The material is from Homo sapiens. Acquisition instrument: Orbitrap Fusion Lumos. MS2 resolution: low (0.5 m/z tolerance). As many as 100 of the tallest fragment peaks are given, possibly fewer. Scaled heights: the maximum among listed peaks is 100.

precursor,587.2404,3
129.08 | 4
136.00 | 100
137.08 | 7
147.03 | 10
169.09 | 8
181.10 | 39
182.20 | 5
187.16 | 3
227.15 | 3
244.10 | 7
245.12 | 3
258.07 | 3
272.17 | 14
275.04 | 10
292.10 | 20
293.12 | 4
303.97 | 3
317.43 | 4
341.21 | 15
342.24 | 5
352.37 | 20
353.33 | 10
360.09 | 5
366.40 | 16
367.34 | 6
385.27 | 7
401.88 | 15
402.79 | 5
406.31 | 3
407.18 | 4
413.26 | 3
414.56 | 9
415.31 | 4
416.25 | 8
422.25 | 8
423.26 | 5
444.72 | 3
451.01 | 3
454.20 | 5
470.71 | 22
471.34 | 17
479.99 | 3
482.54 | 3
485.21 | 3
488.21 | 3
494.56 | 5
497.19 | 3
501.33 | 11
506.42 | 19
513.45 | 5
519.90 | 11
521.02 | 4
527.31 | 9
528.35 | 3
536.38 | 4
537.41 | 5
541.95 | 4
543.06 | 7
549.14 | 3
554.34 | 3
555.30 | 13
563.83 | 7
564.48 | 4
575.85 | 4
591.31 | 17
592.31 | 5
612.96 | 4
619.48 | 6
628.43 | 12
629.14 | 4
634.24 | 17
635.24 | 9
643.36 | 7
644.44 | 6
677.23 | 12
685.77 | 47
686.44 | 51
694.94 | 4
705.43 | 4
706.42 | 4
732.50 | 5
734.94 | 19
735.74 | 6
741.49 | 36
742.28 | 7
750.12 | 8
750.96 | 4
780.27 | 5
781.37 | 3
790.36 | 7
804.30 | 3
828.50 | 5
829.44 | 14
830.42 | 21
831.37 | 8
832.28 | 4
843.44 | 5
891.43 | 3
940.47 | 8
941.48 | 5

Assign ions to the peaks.
272.17 (y2 +PR), 385.27 (y3 +L), 804.30 (y6 +DHS[+79.9663]), 471.34 (y7 2+ +H), 519.90 (y8 2+ +P), 555.30 (y9 2+ +A), 677.23 (y11 2+ +ED), 734.94 (y12 2+ +D), 292.10 (b2 +YQ), 407.18 (b3 +D), 454.20 (y4-H3PO4), 591.31 (y5-H3PO4), 706.42 (y6-H3PO4), 843.44 (y7-H3PO4), 940.47 (y8-H3PO4), 506.42 (y9-H3PO4 2+), 628.43 (y11-H3PO4 2+), 685.77 (y12-H3PO4 2+), 750.12 (y13-H3PO4 2+), 275.04 (b2-NH3), 634.24 (b5-NH3), 136.00 (immonium Y), 592.31 (y5-H3PO4 M+1), 635.24 (b5-NH3 M+1)

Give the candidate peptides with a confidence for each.
YQDEDAPHDHS[+79.9663]LPR (confidence 99%)

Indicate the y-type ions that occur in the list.
y2, y3, y6, y7, y8, y9, y11 and y12.

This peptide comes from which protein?
Disks large homolog 2 (DLG2, Q15700), residues 18 to 31.

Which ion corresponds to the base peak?
The signal at m/z 136.00 corresponds to immonium Y, namely the immonium ion of tyrosine.

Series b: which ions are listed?
b2 and b3.